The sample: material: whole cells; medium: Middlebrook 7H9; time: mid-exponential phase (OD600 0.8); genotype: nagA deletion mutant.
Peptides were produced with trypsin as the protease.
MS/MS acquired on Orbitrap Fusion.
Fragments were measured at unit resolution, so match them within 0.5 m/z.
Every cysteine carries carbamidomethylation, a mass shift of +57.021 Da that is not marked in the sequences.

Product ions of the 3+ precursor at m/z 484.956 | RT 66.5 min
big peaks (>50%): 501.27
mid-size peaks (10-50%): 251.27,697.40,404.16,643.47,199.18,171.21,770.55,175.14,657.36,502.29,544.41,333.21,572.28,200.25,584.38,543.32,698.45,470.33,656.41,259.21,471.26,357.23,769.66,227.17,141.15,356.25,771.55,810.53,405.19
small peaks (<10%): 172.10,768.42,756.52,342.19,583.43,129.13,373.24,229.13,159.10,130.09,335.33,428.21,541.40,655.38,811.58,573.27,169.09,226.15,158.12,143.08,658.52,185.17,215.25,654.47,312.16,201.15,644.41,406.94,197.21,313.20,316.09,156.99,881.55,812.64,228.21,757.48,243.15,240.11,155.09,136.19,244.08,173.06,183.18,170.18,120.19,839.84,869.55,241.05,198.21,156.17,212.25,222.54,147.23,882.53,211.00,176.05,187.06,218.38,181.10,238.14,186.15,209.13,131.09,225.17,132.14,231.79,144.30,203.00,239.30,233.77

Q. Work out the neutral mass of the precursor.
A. That works out to 1451.846 Da: (m/z − 1.00728) × 3.

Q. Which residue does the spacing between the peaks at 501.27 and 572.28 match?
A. The step is 71.01; alanine (A) has residue mass 71.04 and matches it.

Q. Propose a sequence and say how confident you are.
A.
- NLKDLLLAAPAGTR (prob. 99%)

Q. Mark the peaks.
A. y1 175.14, y5(2+) 251.27, y3 333.21, b3 356.25, y4 404.16, y4 iso1 405.19, y5 501.27, y5 iso1 502.29, y6 572.28, y6 iso1 573.27, b5 584.38, y7 643.47, y7 iso1 644.41, b6 697.40, b6 iso1 698.45, y8 756.52, y8 iso1 757.48, b7 810.53, y9 869.55, b8 881.55, b8 iso1 882.53

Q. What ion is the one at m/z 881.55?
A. The signal at m/z 881.55 is annotated b8: the first 8 residues (NLKDLLLA), charge 1+.

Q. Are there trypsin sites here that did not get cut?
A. After K3; 1 in total.

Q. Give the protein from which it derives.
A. RNA binding protein, contains S1 domain (Putative transcriptional accessory protein, RNA binding) (MSMEI_2765, I7G9M1), residues 320 to 333; number of other genes with the same peptide: 1.

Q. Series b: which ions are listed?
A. b3, b5, b6, b7 and b8.